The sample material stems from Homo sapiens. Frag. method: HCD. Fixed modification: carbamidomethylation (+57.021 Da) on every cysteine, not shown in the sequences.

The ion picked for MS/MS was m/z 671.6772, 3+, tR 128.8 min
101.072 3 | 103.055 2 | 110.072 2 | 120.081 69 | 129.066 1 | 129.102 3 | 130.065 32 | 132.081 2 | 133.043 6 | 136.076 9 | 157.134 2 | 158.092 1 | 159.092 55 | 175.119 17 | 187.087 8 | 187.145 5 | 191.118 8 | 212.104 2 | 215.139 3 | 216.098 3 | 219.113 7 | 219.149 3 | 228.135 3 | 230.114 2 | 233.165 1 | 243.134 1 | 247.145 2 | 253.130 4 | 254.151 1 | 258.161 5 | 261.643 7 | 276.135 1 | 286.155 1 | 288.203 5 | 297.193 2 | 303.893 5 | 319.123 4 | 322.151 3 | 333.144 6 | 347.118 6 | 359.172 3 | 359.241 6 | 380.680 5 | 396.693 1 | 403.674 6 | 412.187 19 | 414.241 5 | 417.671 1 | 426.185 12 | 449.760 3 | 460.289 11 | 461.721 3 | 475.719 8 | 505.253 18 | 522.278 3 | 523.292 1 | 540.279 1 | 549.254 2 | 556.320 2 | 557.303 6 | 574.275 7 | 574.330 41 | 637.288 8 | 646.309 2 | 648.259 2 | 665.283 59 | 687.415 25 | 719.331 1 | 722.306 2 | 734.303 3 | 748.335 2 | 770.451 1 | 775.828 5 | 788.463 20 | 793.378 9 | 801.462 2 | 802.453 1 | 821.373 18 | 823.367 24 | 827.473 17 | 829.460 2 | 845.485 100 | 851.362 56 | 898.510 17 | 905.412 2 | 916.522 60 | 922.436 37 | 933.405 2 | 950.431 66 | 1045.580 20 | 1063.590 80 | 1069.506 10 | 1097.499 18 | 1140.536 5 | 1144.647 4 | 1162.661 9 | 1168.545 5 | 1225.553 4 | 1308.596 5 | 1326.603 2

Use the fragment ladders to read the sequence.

The precursor sits at m/z 671.6772 with charge 3+, so the neutral mass is 2012.010 Da.

y series | from C-terminus | start H2O + H+ (19.018):
y1 175.119: +156.101 = R
y2 288.203: +113.084 = L/I
y3 359.241: +71.038 = A
y4 460.289: +101.048 = T
y5 574.330: +114.041 = N
y6 687.415: +113.085 = L/I
y7 788.463: +101.048 = T
y8 845.485: +57.022 = G
y9 916.522: +71.037 = A
y10 1063.590: +147.068 = F
y11 1162.661: +99.071 = V
From the last y ion to the intact peptide (MH+): 850.36 = residues left unassigned

Series: b; read from: N-terminus; start: a proton (1.007):
b(n) 505.253: +504.246 = residues left unassigned
b(n) 665.283: +160.030 = C(+57.02)
b(n) 851.362: +186.079 = W
b(n) 950.431: +99.069 = V
b(n) 1097.499: +147.068 = F
b(n) 1168.545: +71.046 = A
b(n) 1225.553: +57.008 = G
b(n) 1326.603: +101.050 = T

Combined: [504.246]CWVFAGTLNTALR. These steps give only the mass of each gap. Read L as L or I.

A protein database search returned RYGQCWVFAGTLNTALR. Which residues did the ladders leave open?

504.246: RYGQ, 504.244 by calculation
Total: 2012.005 Da calculated, 2012.010 Da from the precursor.

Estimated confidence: 0.99
Peak labels: imm. Q 101.072, imm. F 120.081, int(AG) 129.066, imm. C(cam) 133.043, imm. Y 136.076, y1-17 158.092, imm. W 159.092, y1 175.119, int(TL-28) 187.145, int(FA-28) 191.118, int(AGT-18) 212.104, int(TL) 215.139, int(NT) 216.098, int(FA) 219.113, int(VF-28) 219.149, int(LN) 228.135, int(AGT) 230.114, int(VF) 247.145, b4(2+) 253.130, int(WV-28) 258.161, int(FAG) 276.135, int(WV) 286.155, y2 288.203, int(CW-28) 319.123, b5(2+) 333.144, int(CW) 347.118, y3 359.241, y8-18(2+) 414.241, b6-17(2+) 417.671, b6(2+) 426.185, y9-18(2+) 449.760, y4 460.289, b7(2+) 475.719, b4 505.253, y10-18(2+) 523.292, b8(2+) 549.254, y5-18 556.320, y5-17 557.303, y5 574.330, a5 637.288, b5-17 648.259, b5 665.283, y6 687.415, y7-18 770.451, y7 788.463, a6 823.367, y8-18 827.473, y8 845.485, b6 851.362, y9-18 898.510, y9 916.522, a7 922.436, b7-17 933.405, b7 950.431, y10-18 1045.580, y10 1063.590, a8 1069.506, b8 1097.499, a9 1140.536, y11-18 1144.647, y11 1162.661, b9 1168.545, b10 1225.553, b11-18 1308.596, b11 1326.603